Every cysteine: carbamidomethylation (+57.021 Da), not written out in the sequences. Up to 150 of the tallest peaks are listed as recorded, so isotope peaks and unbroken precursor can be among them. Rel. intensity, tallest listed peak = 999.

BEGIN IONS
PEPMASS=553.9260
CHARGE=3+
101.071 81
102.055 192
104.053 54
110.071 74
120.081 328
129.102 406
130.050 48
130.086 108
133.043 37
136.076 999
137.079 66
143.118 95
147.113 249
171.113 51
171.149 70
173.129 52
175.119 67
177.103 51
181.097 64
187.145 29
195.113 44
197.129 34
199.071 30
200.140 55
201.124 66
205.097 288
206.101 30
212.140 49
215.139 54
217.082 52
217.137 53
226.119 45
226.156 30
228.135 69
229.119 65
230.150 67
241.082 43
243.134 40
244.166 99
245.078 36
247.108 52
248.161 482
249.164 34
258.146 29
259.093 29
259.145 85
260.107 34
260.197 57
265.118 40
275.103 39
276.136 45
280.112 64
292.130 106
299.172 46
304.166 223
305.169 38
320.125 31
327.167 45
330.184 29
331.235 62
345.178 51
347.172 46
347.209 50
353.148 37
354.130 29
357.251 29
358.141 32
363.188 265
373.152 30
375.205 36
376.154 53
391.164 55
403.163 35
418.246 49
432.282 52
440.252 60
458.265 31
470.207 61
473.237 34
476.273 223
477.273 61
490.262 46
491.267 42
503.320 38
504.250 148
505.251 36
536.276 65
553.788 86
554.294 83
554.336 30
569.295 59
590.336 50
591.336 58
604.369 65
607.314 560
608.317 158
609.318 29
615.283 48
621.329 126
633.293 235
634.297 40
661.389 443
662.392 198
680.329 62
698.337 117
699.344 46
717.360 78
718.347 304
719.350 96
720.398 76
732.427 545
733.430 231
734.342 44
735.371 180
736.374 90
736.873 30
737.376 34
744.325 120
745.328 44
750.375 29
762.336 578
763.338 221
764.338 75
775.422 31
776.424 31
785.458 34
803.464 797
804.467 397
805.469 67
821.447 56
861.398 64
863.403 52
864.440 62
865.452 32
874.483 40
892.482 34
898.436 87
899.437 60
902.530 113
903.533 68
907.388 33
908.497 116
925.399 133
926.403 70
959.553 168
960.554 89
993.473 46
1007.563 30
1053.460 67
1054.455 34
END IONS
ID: KM[+15.9949]DLEEYQMIDTK
Confidence in the match: confident
Runners-up: nothing close
Mass error: +1.8 ppm
Bond coverage: 11 of 12
Residues whose order the peaks leave open: K1-M2
Assignments:
- 136.076: immonium Y
- 762.336: b6
- 607.314: y5
- 248.161: y2
- 129.102: y1-H2O
- 718.347: y6-NH3
- 363.188: y3
- 147.113: y1
- 633.293: b5
- 476.273: y4
- 763.338: b6 isotope
- 102.055: immonium E
- 735.371: y6
- 608.317: y5 isotope
- 504.250: b4
- 925.399: b7
- 744.325: b6-H2O
- 698.337: b6-CH4SO
- 130.086: y1-NH3
- 292.130: internal YQ
- 719.350: y6-NH3 isotope
- 736.374: y6 isotope
- 898.436: y7
- 101.071: immonium Q
- 717.360: y6-H2O
- 764.338: b6 2nd isotope
- 926.403: b7 isotope
- 230.150: y2-H2O
- 1053.460: b8
- 201.124: internal DL-CO
- 137.079: immonium Y isotope
- 229.119: internal DL
- 861.398: b7-CH4SO
- 477.273: y4 isotope
- 899.437: y7 isotope
- 440.252: b4-CH4SO
- 569.295: b5-CH4SO
- 391.164: b3
- 104.053: immonium M
- 215.139: internal LE-CO
- 376.154: internal M[+15.9949]DL
- 217.082: internal DT
- 345.178: y3-H2O
- 212.140: b2-CH4SO
- 615.283: b5-H2O
- 699.344: b6-CH4SO isotope
- 327.167: b3-CH4SO
- 276.136: b2
- 734.342: a6
- 745.328: b6-H2O isotope
- 241.082: internal EE-H2O
- 243.134: internal LE
- 634.297: b5 isotope
- 505.251: b4 isotope
- 249.164: y2 isotope
- 1054.455: b8 isotope
- 737.376: y6 2nd isotope
- 260.107: internal QM
- 907.388: b7-H2O
- 458.265: y4-H2O
- 199.071: internal DT-H2O
- 373.152: b3-H2O
- 609.318: y5 2nd isotope
- 259.093: internal EE

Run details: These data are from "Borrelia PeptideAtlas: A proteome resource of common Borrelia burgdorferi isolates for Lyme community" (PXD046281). The specimen is from Borreliella burgdorferi. The sample: run type: fraction series; strain: B31-5A4; extract: total proteome, high pH reversed-phase fractionation; fraction: fraction 8.